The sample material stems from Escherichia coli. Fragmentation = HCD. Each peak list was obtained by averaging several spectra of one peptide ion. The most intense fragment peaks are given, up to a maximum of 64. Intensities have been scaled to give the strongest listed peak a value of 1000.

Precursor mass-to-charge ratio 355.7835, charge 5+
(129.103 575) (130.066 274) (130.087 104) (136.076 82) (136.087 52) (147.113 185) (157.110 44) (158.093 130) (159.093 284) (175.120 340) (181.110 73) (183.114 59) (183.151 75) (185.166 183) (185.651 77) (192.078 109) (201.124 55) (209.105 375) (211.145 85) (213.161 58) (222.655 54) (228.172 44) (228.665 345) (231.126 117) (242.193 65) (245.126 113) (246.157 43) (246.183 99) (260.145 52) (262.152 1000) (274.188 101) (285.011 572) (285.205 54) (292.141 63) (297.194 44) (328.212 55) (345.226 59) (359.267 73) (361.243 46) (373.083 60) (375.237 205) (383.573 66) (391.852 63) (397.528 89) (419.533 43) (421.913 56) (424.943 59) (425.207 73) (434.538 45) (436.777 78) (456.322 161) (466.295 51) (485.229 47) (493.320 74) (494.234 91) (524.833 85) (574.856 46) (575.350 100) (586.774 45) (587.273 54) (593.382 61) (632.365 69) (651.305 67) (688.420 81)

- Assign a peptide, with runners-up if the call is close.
  AHTQQFHHWQVLSR
P(correct): 99%

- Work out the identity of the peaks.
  {"157.110": "y1-H2O", "158.093": "y1-NH3", "159.093": "imm(W)", "175.120": "y1", "181.110": "a2", "209.105": "b2", "245.126": "y2-NH3", "262.152": "y2", "292.141": "b3-H2O", "375.237": "y3", "391.852": "b9^3", "434.538": "b10^3", "485.229": "b8-H2O^2", "494.234": "b8^2", "587.273": "b9^2", "651.305": "b10^2"}

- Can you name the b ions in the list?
  b2, b8, b9 and b10.

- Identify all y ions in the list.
  y1, y2 and y3.

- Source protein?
  Ribosomal RNA small subunit methyltransferase C (rsmC, P39406), residues 44 to 57.